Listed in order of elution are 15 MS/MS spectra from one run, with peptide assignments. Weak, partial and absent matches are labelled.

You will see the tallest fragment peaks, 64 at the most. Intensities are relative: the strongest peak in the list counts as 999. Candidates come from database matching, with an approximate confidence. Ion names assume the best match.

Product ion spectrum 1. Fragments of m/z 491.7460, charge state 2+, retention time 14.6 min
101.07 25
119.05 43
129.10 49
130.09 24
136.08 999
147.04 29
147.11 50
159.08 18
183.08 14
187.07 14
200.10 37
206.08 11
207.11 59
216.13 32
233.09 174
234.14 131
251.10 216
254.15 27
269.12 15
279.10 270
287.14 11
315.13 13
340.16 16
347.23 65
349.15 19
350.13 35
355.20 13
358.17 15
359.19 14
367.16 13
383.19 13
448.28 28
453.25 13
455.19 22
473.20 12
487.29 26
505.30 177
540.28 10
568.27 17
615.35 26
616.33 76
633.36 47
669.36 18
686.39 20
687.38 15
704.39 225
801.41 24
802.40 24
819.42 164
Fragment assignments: no assignments
Likeliest peptide: not identified

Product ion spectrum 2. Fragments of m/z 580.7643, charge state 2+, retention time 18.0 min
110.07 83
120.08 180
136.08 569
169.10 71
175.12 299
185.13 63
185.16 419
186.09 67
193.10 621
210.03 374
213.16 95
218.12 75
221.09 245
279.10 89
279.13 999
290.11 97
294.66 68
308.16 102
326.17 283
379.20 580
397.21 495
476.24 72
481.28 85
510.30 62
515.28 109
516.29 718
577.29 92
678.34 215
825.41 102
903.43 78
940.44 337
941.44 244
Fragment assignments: no assignments
Likeliest peptide: not identified

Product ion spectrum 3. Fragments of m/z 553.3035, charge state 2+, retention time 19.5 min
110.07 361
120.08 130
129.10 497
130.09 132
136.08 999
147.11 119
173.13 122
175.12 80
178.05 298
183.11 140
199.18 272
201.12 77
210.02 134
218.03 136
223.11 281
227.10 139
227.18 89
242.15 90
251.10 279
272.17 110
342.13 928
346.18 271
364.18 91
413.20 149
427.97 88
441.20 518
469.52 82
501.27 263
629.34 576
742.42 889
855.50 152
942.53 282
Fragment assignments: 175.12 is y1 +R, 629.34 is y5, 742.42 is y6 +I, 855.50 is y7 +I, 942.53 is y8 +S, 251.10 is b2 +YS, 364.18 is b3 +I, 346.18 is b3-H2O, 223.11 is a2, 173.13 is internal-SI-CO, 183.11 is internal-SI-H2O, 199.18 is internal-II-CO, 201.12 is internal-SI, 227.18 is internal-II, 136.08 is imm Y
Likeliest peptide: YSIIKPDNR (50%) or YISIKPDNR (10%) or something else (40%)
Two adjacent residues could be the other way round.

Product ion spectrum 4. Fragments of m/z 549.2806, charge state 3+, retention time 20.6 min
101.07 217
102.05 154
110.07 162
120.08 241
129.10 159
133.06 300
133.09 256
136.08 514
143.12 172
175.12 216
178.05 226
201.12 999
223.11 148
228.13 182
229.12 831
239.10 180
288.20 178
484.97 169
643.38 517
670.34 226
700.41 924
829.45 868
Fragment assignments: 175.12 is y1 +R, 288.20 is y2 +L, 643.38 is y6, 700.41 is y7 +G, 829.45 is y8 +E, 229.12 is b2 +VE, 670.34 is b7, 201.12 is a2, 228.13 is internal-GGI, 101.07 is imm Q, 102.05 is imm E
Likeliest peptide: VEVDGGIM[Oxidation]EGGGQILR (90%)
Formula: C68H116N20O25S | Mass error: +3.6 ppm | Explained intensity: 68% | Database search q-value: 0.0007 | Order taken from the database: V1-E2, V3-I7, G11-I14

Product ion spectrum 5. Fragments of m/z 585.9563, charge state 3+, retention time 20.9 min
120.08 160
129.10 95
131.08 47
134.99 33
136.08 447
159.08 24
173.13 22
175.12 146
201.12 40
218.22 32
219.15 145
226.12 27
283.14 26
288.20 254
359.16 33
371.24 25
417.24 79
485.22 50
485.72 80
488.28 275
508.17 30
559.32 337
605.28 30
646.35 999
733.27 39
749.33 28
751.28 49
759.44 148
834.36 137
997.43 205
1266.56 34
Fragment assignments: no assignments
Likeliest peptide: not identified

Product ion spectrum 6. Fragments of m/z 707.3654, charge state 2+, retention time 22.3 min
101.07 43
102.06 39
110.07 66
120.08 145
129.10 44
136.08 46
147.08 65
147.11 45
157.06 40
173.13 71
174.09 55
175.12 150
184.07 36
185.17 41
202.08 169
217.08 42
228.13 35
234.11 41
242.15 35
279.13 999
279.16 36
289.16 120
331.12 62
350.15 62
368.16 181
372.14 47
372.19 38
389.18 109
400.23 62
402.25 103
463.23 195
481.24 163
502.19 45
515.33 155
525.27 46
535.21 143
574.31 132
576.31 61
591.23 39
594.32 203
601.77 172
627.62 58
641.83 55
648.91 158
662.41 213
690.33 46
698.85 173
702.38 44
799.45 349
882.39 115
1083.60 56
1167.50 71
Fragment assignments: 175.12 is y1 +R, 289.16 is y2 +N, 402.25 is y3 +L, 515.33 is y4 +L, 662.41 is y5 +F, 799.45 is y6 +H, 400.23 is y6^2+, 1083.60 is y9 +NGI, 202.08 is b2 +NS, 331.12 is b3 +E, 502.19 is b5 +NG, 641.83 is y11-NH3^2+, 184.07 is b2-H2O, 368.16 is b7-NH3^2+, 882.39 is b8-NH3, 174.09 is a2, 698.85 is precursor-NH3^2+, 217.08 is internal-SE, 228.13 is internal-LN, 102.06 is imm E, 110.07 is imm H, 120.08 is imm F
Likeliest peptide: NSENGIHFLLNR (99%)
Formula: C61H96N20O19 | Mass error: +0.1 ppm | Explained intensity: 42% | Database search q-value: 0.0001 | Order taken from the database: N1-S2, N4-G5

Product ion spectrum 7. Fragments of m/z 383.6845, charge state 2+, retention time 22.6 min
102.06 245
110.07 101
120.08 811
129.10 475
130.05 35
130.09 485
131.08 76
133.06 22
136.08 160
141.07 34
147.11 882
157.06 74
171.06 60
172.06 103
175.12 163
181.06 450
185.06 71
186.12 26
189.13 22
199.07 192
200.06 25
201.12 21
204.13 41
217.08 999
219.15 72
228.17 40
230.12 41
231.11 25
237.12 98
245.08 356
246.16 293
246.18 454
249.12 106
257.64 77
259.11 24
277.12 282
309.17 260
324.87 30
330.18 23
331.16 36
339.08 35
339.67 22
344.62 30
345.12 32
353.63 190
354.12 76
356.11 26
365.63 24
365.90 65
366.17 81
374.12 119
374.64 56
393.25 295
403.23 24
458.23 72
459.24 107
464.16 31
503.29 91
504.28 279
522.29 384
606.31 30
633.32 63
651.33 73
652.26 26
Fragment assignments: no assignments
Likeliest peptide: unknown

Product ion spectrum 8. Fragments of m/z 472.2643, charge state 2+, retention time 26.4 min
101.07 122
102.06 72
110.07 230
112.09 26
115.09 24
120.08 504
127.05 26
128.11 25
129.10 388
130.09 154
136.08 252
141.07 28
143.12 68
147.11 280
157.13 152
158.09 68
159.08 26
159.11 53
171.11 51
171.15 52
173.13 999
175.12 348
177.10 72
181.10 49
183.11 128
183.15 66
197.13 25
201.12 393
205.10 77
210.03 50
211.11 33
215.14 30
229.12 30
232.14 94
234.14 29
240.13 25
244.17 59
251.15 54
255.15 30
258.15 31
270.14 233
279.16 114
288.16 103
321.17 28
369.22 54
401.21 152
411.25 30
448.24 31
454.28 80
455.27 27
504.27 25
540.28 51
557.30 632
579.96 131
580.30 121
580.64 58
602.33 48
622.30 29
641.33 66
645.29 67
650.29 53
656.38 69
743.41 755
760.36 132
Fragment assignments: no assignments
Likeliest peptide: no reliable match

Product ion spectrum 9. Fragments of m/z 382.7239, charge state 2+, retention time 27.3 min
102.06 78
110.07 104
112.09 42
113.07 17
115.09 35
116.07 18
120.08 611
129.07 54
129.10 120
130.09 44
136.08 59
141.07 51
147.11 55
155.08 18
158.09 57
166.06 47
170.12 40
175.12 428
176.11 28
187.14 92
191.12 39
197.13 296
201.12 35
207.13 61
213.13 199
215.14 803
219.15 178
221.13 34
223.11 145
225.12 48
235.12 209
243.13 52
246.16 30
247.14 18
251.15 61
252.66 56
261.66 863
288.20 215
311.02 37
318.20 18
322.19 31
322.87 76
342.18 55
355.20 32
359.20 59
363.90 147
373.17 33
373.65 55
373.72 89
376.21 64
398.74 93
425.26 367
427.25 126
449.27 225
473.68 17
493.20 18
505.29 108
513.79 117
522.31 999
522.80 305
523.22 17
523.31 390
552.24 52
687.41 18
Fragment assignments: no assignments
Likeliest peptide: unidentified

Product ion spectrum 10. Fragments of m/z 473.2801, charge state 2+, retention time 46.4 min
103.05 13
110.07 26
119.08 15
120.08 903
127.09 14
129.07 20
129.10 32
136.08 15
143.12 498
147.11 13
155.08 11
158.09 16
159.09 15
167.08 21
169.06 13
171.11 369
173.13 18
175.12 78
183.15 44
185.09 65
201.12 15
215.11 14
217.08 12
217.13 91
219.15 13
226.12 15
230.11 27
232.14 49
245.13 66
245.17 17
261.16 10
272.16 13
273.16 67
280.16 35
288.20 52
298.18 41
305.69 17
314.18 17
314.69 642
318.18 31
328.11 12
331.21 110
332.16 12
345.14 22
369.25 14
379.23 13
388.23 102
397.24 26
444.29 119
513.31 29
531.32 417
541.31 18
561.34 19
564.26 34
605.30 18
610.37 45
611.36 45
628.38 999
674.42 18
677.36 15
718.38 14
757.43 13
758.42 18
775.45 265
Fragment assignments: no assignments
Likeliest peptide: none found

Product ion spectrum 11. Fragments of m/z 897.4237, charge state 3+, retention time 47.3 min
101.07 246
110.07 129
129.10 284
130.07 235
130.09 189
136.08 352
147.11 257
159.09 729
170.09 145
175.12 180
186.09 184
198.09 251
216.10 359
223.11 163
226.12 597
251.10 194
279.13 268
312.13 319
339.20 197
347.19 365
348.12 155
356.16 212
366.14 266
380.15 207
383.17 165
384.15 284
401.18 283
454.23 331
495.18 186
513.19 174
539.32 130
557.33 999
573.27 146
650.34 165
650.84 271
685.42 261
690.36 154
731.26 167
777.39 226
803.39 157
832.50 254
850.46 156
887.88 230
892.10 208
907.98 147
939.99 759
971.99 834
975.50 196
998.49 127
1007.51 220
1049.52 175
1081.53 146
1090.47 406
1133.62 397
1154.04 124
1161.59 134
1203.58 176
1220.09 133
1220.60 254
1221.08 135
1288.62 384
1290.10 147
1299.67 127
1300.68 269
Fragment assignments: no assignments
Likeliest peptide: no reliable match

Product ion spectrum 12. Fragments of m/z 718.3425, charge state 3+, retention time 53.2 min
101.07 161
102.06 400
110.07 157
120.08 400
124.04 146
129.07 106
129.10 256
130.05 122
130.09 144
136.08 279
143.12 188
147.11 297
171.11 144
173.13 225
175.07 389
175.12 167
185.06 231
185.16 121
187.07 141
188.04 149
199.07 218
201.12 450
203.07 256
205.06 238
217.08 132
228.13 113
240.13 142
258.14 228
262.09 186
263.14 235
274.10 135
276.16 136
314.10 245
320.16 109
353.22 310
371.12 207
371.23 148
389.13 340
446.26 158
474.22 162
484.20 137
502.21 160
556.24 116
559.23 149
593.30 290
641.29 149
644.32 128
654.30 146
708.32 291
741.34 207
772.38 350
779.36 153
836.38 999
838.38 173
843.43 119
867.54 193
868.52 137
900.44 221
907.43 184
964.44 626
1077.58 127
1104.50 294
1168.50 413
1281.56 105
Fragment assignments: 147.11 is y1 +K, 276.16 is y2 +E, 446.26 is y4 +GL, 593.30 is y5 +M[Oxidation], 708.32 is y6 +D, 779.36 is y7 +A, 836.38 is y8 +G, 907.43 is y9 +A, 964.44 is y10 +G, 556.24 is y11^2+ +M[Oxidation], 1168.50 is y12 +G, 641.29 is y13^2+ +I, 203.07 is b2 +DS, 389.13 is b4 +EG, 502.21 is b5 +L, 559.23 is b6 +G, 129.10 is y1-H2O, 130.09 is y1-NH3, 258.14 is y2-H2O, 371.23 is y3-H2O, 644.32 is y6-CH4SO, 772.38 is y8-CH4SO, 900.44 is y10-CH4SO, 1104.50 is y12-CH4SO, 185.06 is b2-H2O, 314.10 is b3-H2O, 371.12 is b4-H2O, 484.20 is b5-H2O, 654.30 is b7-H2O, 175.07 is a2, 474.22 is a5, 101.07 is internal-GA-CO, 129.07 is internal-GA, 143.12 is internal-GL-CO, 171.11 is internal-GL, 173.13 is internal-IS-CO, 187.07 is internal-EG, 199.07 is internal-SE-H2O, 201.12 is internal-IS, 205.06 is internal-GM[Oxidation], 217.08 is internal-SE, 228.13 is internal-GLG, 262.09 is internal-GM[Oxidation]G, 274.10 is internal-SEG, 102.06 is imm E
Likeliest peptide: DSEGLGISIIGM[Oxidation]GAGADM[Oxidation]GLEK (99%)
Formula: C88H149N23O35S2 | Mass error: +1.3 ppm | Explained intensity: 76% | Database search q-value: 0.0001 | Order taken from the database: D1-S2, E3-G4, I7-I9, G19-L20

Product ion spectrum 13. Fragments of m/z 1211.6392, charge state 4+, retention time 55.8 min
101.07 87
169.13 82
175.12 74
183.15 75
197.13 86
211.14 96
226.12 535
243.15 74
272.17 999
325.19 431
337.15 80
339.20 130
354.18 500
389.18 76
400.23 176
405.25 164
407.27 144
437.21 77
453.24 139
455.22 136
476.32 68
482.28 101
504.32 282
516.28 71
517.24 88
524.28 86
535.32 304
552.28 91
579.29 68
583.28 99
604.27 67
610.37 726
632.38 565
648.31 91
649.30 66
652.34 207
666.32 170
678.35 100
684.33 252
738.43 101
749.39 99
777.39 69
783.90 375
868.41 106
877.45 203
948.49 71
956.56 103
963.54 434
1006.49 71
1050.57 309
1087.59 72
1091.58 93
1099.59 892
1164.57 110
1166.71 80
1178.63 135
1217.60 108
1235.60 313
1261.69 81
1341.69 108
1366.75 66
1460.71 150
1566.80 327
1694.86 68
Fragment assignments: no assignments
Likeliest peptide: no confident match

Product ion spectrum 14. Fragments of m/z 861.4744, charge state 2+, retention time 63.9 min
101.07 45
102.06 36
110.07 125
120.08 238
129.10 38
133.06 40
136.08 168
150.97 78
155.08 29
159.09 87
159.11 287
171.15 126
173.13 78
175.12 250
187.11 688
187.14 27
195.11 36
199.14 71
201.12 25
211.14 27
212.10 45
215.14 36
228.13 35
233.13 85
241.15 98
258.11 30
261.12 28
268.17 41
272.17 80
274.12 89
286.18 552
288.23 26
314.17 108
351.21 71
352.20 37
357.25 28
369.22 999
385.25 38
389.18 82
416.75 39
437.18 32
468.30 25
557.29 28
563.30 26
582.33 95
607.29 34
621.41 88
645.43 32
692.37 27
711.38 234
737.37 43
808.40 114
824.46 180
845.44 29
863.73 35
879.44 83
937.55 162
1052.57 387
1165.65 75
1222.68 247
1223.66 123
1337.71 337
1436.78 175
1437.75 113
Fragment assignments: no assignments
Likeliest peptide: no peptide assigned

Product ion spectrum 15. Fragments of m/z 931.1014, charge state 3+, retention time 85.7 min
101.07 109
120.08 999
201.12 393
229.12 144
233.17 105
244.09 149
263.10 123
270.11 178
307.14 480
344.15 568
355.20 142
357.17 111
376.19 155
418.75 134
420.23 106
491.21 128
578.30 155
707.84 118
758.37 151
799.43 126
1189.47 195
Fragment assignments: 307.14 is y2 +C[Carbamidomethyl]K, 420.23 is y3 +L, 578.30 is y5 +SA, 1189.47 is y10, 229.12 is b2 +DL, 344.15 is b3 +D, 491.21 is b4 +F, 201.12 is a2, 244.09 is internal-QD, 263.10 is internal-DF, 270.11 is internal-PDG, 357.17 is internal-LQD, 101.07 is imm Q, 120.08 is imm F
Likeliest peptide: DLDFLQDIPDGLFLDADM[Oxidation]YSALC[Carbamidomethyl]K (90%)
Formula: C124H187N27O42S2 | Mass error: +2.0 ppm | Explained intensity: 80% | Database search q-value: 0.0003 | Order taken from the database: D1-L2, L5-L14, D15-Y19, S20-A21, C23-K24

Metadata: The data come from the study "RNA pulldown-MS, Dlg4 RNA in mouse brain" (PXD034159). This sample is of Mus musculus origin. The sample: material: brain lysate; extract: RNA pulldown eluate (biotin elution). Digestion protease: trypsin. These spectra were measured on Q Exactive HF.